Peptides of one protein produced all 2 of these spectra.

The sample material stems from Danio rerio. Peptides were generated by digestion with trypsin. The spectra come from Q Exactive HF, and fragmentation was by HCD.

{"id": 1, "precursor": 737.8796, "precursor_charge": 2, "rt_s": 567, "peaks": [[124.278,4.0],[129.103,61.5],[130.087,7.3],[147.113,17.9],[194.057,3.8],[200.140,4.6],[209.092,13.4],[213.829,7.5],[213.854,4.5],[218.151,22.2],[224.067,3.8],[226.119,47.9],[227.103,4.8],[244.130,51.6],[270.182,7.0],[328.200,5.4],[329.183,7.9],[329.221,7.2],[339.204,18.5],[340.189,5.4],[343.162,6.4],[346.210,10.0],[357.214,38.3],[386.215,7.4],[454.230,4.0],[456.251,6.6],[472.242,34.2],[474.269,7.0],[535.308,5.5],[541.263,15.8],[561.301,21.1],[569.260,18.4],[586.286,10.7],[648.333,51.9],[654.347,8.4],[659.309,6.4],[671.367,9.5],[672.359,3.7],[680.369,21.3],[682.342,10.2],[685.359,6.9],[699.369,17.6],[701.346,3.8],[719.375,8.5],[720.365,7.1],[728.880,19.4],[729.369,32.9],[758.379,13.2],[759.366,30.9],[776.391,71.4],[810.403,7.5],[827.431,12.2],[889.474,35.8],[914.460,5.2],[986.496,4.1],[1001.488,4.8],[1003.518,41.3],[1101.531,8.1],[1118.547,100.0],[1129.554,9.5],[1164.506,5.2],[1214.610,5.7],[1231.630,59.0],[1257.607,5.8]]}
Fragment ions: y1 +K 147.113, y2 +A 218.151, y3 +Q 346.210, y4 +Q 474.269, y5 +S 561.301, y6 +S 648.333, y7 +Q 776.391, y8 +I 889.474, y9 +N 1003.518, y10 +D 1118.547, y11 +I 1231.630, y12 2+ +K 680.369, b2 +DK 244.130, b3 +I 357.214, b4 +D 472.242, b5 +N 586.286, b6 +I 699.369, b7 +Q 827.431, b8 +S 914.460, b9 +S 1001.488, b10 +Q 1129.554, b11 +Q 1257.607, y1-H2O 129.103, y1-NH3 130.087, y2-H2O 200.140, y3-H2O 328.200, y3-NH3 329.183, y7-H2O 758.379, y7-NH3 759.366, y9-NH3 986.496, y11-NH3 1214.610, y12-H2O 2+ 671.367, b2-H2O 226.119, b2-NH3 227.103, b3-H2O 339.204, b3-NH3 340.189, b4-H2O 454.230, b5-NH3 569.260, b6-NH3 682.342, b7-NH3 810.403, a3 329.221, prec-H2O 2+ 728.880, prec-NH3 2+ 729.369, int. IDN 343.162
Matches:
* DKIDNIQSSQQAK, 0.99

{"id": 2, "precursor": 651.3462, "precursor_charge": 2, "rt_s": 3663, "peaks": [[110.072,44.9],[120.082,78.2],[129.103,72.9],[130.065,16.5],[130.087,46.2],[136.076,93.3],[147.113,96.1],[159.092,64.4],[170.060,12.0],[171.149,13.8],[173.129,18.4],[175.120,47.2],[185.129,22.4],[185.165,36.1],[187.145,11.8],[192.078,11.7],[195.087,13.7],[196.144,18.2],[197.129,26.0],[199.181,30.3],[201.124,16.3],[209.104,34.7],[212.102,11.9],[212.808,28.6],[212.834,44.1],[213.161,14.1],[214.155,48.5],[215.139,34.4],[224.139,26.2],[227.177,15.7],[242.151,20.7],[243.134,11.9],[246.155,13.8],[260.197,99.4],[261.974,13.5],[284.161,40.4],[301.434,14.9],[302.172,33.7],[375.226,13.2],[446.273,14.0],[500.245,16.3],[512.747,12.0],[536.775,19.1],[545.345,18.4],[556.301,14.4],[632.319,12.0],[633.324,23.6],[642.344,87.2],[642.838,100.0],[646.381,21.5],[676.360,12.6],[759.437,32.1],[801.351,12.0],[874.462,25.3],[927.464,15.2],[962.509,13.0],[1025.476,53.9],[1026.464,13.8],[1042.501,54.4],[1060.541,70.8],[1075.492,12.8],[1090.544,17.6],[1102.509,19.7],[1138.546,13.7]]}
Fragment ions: y1 +K 147.113, y2 +L 260.197, y3 +D 375.226, y6 +LRD 759.437, y7 +D 874.462, y8 +W 1060.541, b2 +QL 242.151, b7 927.464, b8 +D 1042.501, y1-H2O 129.103, y1-NH3 130.087, b2-H2O 224.139, b8-NH3 1025.476, b8-H2O 2+ 512.747, b9-NH3 1138.546, a2 214.155, prec-H2O 2+ 642.344, prec-NH3 2+ 642.838, int. DLRD 500.245, immonium W 159.092
Matches:
* QLWDLRDDLK, 0.98

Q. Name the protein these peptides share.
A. Myxovirus (Influenza virus) resistance G isoform X1 (mxg, A0A8M3APM4).

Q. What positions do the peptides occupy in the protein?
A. QLWDLRDDLK (346-355), DKIDNIQSSQQAK (497-509).

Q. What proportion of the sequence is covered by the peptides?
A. 23 of 645 residues, which is 4%.